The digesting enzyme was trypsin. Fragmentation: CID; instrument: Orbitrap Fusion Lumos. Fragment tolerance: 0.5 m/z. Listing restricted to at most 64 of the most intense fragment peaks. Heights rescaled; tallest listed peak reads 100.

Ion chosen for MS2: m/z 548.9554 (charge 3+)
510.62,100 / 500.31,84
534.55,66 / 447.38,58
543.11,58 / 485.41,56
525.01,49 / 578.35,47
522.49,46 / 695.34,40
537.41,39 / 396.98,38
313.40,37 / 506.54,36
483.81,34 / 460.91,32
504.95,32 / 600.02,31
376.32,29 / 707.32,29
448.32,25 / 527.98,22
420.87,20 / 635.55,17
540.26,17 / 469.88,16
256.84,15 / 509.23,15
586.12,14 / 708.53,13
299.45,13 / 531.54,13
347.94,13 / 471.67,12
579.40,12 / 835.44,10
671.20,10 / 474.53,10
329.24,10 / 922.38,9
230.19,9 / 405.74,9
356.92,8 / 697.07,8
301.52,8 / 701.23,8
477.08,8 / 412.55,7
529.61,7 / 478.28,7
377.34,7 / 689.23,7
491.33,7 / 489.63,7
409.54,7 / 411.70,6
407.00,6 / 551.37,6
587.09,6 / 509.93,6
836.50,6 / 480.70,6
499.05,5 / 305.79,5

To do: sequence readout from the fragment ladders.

The precursor ion at m/z 548.9554 carries charge 3+, so its neutral mass is 1643.844 Da.

y ions in order from the C-terminus, measured from water plus a proton (19.018):
y1 376.32: +357.30 = K(+229.16)
y2 447.38: +71.06 = A
y3 578.35: +130.97 = M
y4 707.32: +128.97 = E
y5 835.44: +128.12 = Q
y6 922.38: +86.94 = S
Gap between the last y ion and the whole peptide (MH+): 722.47 = unidentified residues

What the steps support is {722.47}SQEMAK(tmt); they leave the rest open.

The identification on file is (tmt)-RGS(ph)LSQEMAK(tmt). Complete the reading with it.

722.47: (tmt)-RGS(ph)L, 722.368 by calculation
The whole peptide comes to 1643.847 Da, against 1643.844 measured.

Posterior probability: 95%
Fragment assignments:
* 256.84 = b3-H3PO4^2
* 305.79 = b3^2
* 313.40 = b4-H3PO4^2
* 356.92 = b5-H3PO4^2
* 376.32 = y1
* 377.34 = y1 iso1
* 405.74 = b5^2
* 420.87 = b6-H3PO4^2
* 447.38 = y2
* 460.91 = b6-H2O^2
* 469.88 = b6^2
* 485.41 = b7-H3PO4^2
* 534.55 = b7^2
* 543.11 = prec-H2O^3
* 578.35 = y3
* 579.40 = y3 iso1
* 600.02 = b8^2
* 635.55 = b9^2
* 707.32 = y4
* 835.44 = y5
* 836.50 = y5 iso1
* 922.38 = y6